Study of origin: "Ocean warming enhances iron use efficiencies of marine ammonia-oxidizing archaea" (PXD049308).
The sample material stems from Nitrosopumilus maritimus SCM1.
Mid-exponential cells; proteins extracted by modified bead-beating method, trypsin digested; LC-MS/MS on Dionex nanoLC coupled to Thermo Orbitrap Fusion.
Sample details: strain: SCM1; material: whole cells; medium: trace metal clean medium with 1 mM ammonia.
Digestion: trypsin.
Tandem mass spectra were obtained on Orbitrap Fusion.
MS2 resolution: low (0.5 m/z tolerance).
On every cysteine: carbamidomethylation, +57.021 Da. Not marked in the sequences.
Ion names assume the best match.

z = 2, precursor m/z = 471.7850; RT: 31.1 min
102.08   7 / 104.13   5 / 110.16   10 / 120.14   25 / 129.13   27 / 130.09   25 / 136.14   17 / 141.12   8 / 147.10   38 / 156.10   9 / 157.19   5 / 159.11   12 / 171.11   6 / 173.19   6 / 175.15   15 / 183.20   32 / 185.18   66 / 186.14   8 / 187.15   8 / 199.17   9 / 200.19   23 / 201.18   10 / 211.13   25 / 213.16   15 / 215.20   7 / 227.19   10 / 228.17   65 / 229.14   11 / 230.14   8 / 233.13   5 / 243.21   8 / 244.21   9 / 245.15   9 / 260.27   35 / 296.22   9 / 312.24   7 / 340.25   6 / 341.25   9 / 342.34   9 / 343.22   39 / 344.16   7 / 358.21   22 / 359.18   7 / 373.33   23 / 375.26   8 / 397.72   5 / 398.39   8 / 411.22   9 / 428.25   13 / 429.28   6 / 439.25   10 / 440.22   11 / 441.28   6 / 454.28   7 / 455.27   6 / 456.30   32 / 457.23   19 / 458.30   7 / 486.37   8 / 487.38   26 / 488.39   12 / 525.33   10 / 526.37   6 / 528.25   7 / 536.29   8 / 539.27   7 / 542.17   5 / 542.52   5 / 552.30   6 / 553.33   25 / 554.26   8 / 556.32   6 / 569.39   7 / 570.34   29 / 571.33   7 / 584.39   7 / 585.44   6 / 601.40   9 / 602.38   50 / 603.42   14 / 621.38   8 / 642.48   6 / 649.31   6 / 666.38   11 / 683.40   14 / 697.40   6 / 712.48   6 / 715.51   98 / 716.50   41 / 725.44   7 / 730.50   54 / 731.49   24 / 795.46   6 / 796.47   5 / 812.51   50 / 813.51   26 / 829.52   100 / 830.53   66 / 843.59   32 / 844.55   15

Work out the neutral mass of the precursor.
941.555 Da, calculated as (m/z − 1.00728) × 2.

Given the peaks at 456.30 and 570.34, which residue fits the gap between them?
The interval measures 114.04 and matches asparagine (N), residue mass 114.04.

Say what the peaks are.
147.10: y1
260.27: y2
373.33: y3
487.38: y4
244.21: y4^2
602.38: y5
715.51: y6
829.52: y7
228.17: b2
341.25: b3
456.30: b4
570.34: b5
683.40: b6
129.13: y1-H2O
243.21: y2-NH3
584.39: y5-H2O
697.40: y6-H2O
211.13: b2-NH3
439.25: b4-NH3
552.30: b5-H2O
553.33: b5-NH3
666.38: b6-NH3
200.19: a2
428.25: a4
554.26: b5-NH3+i
571.33: b5+i
603.42: y5+i
716.50: y6+i
830.53: y7+i

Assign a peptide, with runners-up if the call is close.
INLDNLIK (very high, 99%)

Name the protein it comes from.
Polyprenyl synthetase (Nmar_0287, A9A3Z9), residues 270 to 277.

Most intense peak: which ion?
The ion y7 gives the peak at m/z 829.52; it corresponds to the last 7 residues (NLDNLIK), charge 1+.

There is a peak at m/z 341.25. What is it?
m/z 341.25 = b3; the first 3 residues (INL), charge 1+.

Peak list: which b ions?
b2, b3, b4, b5 and b6.